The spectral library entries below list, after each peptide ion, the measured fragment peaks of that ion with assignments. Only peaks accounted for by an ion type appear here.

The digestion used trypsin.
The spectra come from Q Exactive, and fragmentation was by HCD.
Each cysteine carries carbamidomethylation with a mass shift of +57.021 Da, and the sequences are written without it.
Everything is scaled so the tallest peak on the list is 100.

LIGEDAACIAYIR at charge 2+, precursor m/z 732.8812
102.055	6	imm E
112.087	3	imm R-NH3
133.043	3	imm C(cam)
136.076	16	imm Y
158.093	5	y1-NH3
159.077	5	internal GE-CO
171.113	5	internal IG
175.119	26	y1
187.071	10	internal GE
199.181	100	a2
227.175	21	b2
258.109	5	internal DAA
271.177	3	y2-NH3
284.197	7	b3
288.203	4	y2
300.155	5	internal IGE
302.098	7	internal GED
373.136	3	internal GEDA
451.266	7	y3
522.303	7	y4
635.386	3	y5
795.419	10	y6
866.454	7	y7
937.495	7	y8
1052.518	5	y9
1238.585	12	y11
Conf.: 99%